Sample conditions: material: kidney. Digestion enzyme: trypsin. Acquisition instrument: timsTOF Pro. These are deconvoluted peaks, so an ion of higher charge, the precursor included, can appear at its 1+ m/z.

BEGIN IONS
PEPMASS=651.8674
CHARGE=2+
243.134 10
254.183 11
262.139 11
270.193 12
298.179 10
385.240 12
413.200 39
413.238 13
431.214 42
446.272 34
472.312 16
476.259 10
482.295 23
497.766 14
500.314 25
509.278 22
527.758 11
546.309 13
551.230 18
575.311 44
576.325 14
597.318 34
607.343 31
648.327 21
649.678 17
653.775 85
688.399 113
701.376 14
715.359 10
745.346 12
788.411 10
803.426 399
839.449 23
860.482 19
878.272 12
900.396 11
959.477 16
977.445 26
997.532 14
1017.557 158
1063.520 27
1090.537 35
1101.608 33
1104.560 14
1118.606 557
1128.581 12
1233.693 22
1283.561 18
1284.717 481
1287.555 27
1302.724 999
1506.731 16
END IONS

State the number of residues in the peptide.
11 residues in total.

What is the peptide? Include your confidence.
ALTK(hib)DLEGTIR (prob. 0.90)

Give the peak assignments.
243.134 (int LE), 270.193 (y2-18), 413.200 (int TK(hib)D-18), 431.214 (int TK(hib)D), 446.272 (y4), 482.295 (b4-18), 509.278 (y8(2+)), 575.311 (y5), 597.318 (b5-18), 607.343 (y10-18(2+)), 688.399 (y6), 803.426 (y7), 839.449 (b7-18), 1017.557 (y8), 1118.606 (y9), 1302.724 (precursor)